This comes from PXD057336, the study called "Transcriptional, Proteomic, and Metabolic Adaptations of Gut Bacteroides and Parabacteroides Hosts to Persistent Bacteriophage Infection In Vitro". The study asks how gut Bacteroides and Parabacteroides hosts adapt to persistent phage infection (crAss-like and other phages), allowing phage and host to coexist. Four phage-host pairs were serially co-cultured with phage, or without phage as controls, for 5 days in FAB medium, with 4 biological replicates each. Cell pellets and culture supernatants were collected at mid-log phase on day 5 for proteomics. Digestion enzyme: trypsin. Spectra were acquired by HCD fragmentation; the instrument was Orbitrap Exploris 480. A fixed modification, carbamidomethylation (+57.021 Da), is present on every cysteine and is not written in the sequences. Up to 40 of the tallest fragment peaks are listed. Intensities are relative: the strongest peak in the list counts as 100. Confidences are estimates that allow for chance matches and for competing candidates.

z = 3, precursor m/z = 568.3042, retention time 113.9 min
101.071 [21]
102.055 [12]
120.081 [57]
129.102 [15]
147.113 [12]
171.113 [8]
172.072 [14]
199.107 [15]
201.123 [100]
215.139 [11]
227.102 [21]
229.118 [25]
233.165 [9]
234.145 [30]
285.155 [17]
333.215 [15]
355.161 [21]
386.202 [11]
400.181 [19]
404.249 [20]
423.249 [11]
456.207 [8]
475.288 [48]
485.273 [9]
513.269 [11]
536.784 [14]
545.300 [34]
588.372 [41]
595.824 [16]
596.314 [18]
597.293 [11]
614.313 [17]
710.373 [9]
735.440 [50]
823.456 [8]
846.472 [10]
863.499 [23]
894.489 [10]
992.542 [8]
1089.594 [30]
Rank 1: DLNGLTPEQFLAAVSK - firm
Mods: none
Elemental formula: C76H123N19O25
Precursor error: -1.7 ppm
Share of listed intensity explained: 93%
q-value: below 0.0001
Neutral mass: 1701.891 Da
Order not fixed by the main ion series: D1-L2, N3-G4
Annotation:
  101.071 Imm-Q
  102.055 Imm-E
  120.081 Imm-F
  129.102 y1-H2O
  147.113 y1
  171.113 internal-GL
  172.072 internal-NG
  199.107 internal-TP
  201.123 a2
  215.139 internal-LT
  227.102 internal-PE
  229.118 b2
  234.145 y2
  285.155 internal-LNG
  333.215 y3
  355.161 internal-PEQ
  386.202 internal-NGLT
  400.181 b4
  404.249 y4
  423.249 y8-H2O++
  456.207 internal-TPEQ
  475.288 y5
  485.273 a5
  513.269 b5
  536.784 y10-NH3++
  545.300 y10++
  588.372 y6
  595.824 y11++
  597.293 b6-NH3
  614.313 b6
  735.440 y7
  846.472 y8-NH3
  863.499 y8
  992.542 y9
  1089.594 y10